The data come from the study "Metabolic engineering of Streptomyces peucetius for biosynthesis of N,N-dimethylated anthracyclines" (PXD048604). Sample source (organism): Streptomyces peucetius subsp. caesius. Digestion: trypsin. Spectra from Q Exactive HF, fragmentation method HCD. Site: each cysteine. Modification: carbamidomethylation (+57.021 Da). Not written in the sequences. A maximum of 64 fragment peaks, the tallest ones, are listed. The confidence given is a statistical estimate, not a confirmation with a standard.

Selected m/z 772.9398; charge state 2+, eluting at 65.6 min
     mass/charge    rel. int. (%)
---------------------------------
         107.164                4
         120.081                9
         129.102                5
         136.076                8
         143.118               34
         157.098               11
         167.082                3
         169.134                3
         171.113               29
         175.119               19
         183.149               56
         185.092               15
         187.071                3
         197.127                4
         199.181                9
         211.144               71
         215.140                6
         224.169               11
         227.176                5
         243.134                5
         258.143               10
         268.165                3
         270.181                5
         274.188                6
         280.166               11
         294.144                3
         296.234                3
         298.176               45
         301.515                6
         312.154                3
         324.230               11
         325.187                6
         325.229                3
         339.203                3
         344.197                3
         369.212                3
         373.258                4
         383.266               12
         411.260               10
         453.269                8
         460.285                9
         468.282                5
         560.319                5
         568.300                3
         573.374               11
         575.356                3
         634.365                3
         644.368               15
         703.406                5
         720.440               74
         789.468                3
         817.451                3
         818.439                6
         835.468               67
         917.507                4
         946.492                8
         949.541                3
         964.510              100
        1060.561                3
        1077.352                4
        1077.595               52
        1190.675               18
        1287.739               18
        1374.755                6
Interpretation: AVSPLIEN[Deamidated]FLSVVR
Conf.: 99%
Close rivals: -
Mods: deamidation on N8; Formula: C71H117N17O21; Calculated monoisotopic mass: 1543.8610 Da; Error: +2.6 ppm; Protein match: Small ribosomal subunit protein bS6 (rpsF, A0ABY6IBE3); Protein's organism: Streptomyces peucetius; Precursor neutral mass: 1543.865 Da
Assignments: 120.081 is immonium F, 143.118 is a2, 157.098 is internal-SP-CO, 167.082 is internal-SP-H2O, 171.113 is b2, 175.119 is y1, 183.149 is internal-PL-CO, 185.092 is internal-SP, 199.181 is internal-LI-CO, 211.144 is internal-PL, 215.140 is internal-IE-CO, 227.176 is internal-LI, 243.134 is internal-IE, 258.143 is b3, 274.188 is y2, 280.166 is internal-SPL-H2O, 298.176 is internal-SPL, 324.230 is internal-PLI, 373.258 is y3, 411.260 is internal-SPLI, 453.269 is internal-PLIE, 460.285 is y4, 468.282 is b5, 568.300 is internal-PLIEN[Deamidated], 573.374 is y5, 644.368 is y11^2, 703.406 is y6-NH3, 720.440 is y6, 817.451 is y7-H2O, 818.439 is y7-NH3, 835.468 is y7, 946.492 is y8-H2O, 964.510 is y8, 1060.561 is y9-NH3, 1077.595 is y9, 1190.675 is y10, 1287.739 is y11, 1374.755 is y12